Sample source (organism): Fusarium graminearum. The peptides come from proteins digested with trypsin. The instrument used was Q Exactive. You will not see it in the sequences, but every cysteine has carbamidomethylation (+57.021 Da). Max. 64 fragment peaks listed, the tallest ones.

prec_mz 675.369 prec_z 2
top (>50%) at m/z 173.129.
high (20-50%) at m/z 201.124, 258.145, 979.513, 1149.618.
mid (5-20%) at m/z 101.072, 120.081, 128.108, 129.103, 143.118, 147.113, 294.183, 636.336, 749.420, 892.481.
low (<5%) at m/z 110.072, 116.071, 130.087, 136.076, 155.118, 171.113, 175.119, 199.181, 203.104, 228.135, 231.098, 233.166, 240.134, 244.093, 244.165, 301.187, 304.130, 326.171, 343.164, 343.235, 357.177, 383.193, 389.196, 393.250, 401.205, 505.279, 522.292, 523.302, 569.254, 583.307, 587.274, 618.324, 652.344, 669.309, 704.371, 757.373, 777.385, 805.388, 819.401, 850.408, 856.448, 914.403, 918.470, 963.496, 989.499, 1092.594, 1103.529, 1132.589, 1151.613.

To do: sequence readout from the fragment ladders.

From precursor m/z 675.369 and charge 2+, the neutral mass comes to 1348.723 Da.

y series, read from the C-terminus, beginning at water plus a proton (19.018):
y1 147.113: +128.095 = K
y2 294.183: +147.070 = F
y3 393.250: +99.067 = V
y4 522.292: +129.042 = E
y5 636.336: +114.044 = N
y6 749.420: +113.084 = L/I
y7 892.481: +143.061 = E(+14.02)
y8 979.513: +87.032 = S
y9 1092.594: +113.081 = L/I
y10 1149.618: +57.024 = G
Last y ion to MH+: 200.11 = a gap that could be L/I + S, or T + V

With a proton (1.007) as the starting point, the b ladder from the N-terminus reads:
b2 201.124: +200.117 = a gap that could be L/I + S, or T + V
b3 258.145: +57.021 = G

These steps get as far as (200.117 Da)GLSE[Methyl]LNEVFK, leaving the gaps open. Leu and Ile weigh the same, so both are written L.

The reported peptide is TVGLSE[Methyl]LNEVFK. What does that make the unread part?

TV accounts for the 200.117 gap (calc. 200.116).
The whole peptide comes to 1348.724 Da, against 1348.723 measured.

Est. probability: 90%
Interpreted peaks: y1 (147.113), y2 (294.183), y3 (393.250), y4 (522.292), y5 (636.336), y6 (749.420), y7 (892.481), y8 (979.513), y9 (1092.594), y10 (1149.618), b2 (201.124), b3 (258.145), y1-H2O (129.103), y1-NH3 (130.087), y5-H2O (618.324), y10-NH3 (1132.589), b3-H2O (240.134), b6-H2O (583.307), a2 (173.129), internal GL-CO (143.118), internal GL (171.113), internal SE[Methyl]-CO (203.104), internal LN (228.135), internal SE[Methyl] (231.098), internal NE (244.093), internal NEV (343.164), internal LNE (357.177), internal GLSE[Methyl] (401.205), immonium F (120.081)